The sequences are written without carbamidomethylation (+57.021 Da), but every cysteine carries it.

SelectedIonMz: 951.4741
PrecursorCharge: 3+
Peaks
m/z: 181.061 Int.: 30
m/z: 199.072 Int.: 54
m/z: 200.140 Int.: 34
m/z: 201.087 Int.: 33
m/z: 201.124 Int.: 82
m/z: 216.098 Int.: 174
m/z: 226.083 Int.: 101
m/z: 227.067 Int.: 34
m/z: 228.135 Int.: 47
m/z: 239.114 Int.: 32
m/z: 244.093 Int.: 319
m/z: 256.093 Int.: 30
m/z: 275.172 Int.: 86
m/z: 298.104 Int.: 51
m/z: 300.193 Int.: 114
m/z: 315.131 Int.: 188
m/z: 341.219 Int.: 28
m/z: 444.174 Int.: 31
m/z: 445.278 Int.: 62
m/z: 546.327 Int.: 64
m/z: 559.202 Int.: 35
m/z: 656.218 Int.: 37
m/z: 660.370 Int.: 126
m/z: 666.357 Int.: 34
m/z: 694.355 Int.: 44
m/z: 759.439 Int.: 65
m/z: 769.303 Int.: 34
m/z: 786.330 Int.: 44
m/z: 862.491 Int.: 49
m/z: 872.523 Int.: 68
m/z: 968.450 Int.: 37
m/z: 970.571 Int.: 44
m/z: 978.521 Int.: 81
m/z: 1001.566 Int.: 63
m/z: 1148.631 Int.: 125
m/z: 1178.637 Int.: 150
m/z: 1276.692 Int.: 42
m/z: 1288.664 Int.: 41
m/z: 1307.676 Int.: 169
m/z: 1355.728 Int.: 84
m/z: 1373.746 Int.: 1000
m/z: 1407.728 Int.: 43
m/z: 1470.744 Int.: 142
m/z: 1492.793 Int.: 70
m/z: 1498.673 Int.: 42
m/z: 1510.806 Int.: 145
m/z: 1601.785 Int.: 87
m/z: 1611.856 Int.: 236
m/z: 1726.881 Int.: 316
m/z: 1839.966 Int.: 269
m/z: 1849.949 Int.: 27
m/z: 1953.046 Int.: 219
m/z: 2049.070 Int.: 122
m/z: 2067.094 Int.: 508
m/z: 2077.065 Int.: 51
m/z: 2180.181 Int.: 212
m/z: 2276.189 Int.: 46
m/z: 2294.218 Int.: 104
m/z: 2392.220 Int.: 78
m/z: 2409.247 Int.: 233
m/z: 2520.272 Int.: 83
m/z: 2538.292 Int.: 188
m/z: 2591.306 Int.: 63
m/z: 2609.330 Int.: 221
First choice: NEAEDNINLIDTHPQFELVNTGLGAK - confident
Calculated mass: 2851.3988 Da | Precursor error: +0.6 ppm | Matched intensity: 82% | Protein match: Ty transcription activator TEC1 (TEC1, P18412) | Location: 55-80 | Taxon: Saccharomyces cerevisiae | Observed mass: 2851.400 Da
Assignments:
* 1373.746 = y13
* 2067.094 = y19
* 244.093 = b2
* 1726.881 = y16
* 1839.966 = y17
* 1611.856 = y15
* 2409.247 = y22
* 2609.330 = y24
* 1953.046 = y18
* 2180.181 = y20
* 2538.292 = y23
* 315.131 = b3
* 216.098 = a2
* 1510.806 = y14
* 660.370 = y7
* 1148.631 = y11
* 2049.070 = y19-H2O
* 2294.218 = y21
* 226.083 = b2-H2O
* 275.172 = y3
* 1355.728 = y13-H2O
* 2520.272 = y23-H2O
* 201.124 = y2-NH3
* 2392.220 = y22-NH3
* 1492.793 = y14-H2O
* 872.523 = y9
* 759.439 = y8
* 546.327 = y6
* 1001.566 = y10
* 2591.306 = y24-H2O
* 445.278 = y5
* 298.104 = b3-NH3
* 228.135 = internal NI
* 786.330 = b7
* 1276.692 = y12
* 656.218 = b6-NH3
* 559.202 = b5
* 200.140 = y2-H2O
* 769.303 = b7-NH3
* 227.067 = b2-NH3
* 201.087 = internal EA
* 239.114 = internal TH
* 444.174 = b4
* 341.219 = internal INL

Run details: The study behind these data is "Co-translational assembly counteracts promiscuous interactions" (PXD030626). Organism: Saccharomyces cerevisiae. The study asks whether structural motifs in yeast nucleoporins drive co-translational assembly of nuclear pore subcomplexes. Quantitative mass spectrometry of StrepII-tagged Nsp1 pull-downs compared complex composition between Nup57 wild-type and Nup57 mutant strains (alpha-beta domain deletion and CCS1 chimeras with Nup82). Digest: trypsin. Acquired on Orbitrap Fusion Lumos. These are deconvoluted peaks, so an ion of higher charge, the precursor included, can appear at its 1+ m/z.